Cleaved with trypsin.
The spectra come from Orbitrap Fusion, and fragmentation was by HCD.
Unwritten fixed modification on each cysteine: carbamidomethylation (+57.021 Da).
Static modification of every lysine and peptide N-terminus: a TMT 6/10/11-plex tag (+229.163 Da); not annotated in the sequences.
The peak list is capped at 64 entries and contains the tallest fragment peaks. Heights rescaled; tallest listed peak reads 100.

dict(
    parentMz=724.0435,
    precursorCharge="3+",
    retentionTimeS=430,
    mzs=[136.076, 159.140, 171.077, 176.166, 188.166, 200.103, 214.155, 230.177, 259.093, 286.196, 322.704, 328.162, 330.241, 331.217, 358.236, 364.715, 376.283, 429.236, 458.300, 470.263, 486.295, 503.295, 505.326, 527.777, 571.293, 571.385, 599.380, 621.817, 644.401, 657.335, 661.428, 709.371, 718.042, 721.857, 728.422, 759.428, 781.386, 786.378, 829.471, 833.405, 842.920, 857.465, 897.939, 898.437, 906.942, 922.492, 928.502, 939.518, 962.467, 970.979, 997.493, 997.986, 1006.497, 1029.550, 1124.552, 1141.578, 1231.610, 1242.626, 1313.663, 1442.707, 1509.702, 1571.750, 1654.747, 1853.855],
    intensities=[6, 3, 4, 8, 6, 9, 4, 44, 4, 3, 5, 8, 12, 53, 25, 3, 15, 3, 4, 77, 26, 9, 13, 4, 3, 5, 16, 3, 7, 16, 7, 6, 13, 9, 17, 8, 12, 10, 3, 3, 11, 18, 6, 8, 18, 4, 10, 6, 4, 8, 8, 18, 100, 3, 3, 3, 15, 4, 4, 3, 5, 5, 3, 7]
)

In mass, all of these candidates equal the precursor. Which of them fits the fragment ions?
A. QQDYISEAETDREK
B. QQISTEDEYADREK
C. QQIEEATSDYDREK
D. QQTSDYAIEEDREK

Option C, QQIEEATSDYDREK. Matched fragment ions of the b and y series: 11 for A, 14 for B, 28 for C and 11 for D.

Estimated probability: 99%
Fragment ions:
376.283 y_1
505.326 y_2
661.428 y_3
331.217 y_3(2+)
939.518 y_5
470.263 y_5(2+)
527.777 y_6(2+)
1141.578 y_7
571.293 y_7(2+)
1242.626 y_8
621.817 y_8(2+)
1313.663 y_9
657.335 y_9(2+)
1442.707 y_10
721.857 y_10(2+)
1571.750 y_11
786.378 y_11(2+)
842.920 y_12(2+)
358.236 b_1
486.295 b_2
599.380 b_3
728.422 b_4
857.465 b_5
928.502 b_6
1029.550 b_7
1231.610 b_9
1509.702 b_11
833.405 b_12(2+)
644.401 y_3-17
322.704 y_3-17(2+)
759.428 y_4-17
922.492 y_5-17
1124.552 y_7-17
898.437 y_13-17(2+)
458.300 a_2
571.385 a_3
829.471 a_5
718.042 precursor-18(3+)
259.093 EE internal
136.076 immonium Y